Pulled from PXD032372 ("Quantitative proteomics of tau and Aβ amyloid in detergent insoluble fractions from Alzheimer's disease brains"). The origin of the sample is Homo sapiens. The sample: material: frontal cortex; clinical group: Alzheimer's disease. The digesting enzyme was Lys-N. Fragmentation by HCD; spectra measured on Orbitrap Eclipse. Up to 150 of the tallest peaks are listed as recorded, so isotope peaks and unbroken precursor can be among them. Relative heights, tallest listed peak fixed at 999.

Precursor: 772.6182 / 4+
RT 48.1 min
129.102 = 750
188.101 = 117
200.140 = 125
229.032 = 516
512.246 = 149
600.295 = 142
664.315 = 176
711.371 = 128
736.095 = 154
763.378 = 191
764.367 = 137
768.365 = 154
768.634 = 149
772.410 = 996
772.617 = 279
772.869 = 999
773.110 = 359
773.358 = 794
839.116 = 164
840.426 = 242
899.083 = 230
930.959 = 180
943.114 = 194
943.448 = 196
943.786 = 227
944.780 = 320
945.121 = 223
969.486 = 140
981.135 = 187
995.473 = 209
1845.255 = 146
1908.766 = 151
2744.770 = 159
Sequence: KQVEDEKNSFREQLEEEEEAKHNLE
How sure: probable
Alternative assignments: n/a
Modifications: none
Elemental formula: C129H203N37O51
Theoretical neutral mass: 3086.4429 Da
Mass error: +0.3 ppm
Share of listed intensity explained: 23%
Bonds covered: 7 of 24
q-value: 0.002
Observed mass: 3086.444 Da
Order taken from the database: K1-D5, E6-E15, A20-K21, H22-N23, L24-E25
Annotated peaks: 512.25 y4, 600.30 b5, 711.37 y6, 768.37 p-17^4, 772.62 p^4, 840.43 y7, 930.96 b15^2, 943.11 b23^3, 943.45 b23^3+i, 943.79 b23^3+2i, 995.47 b16^2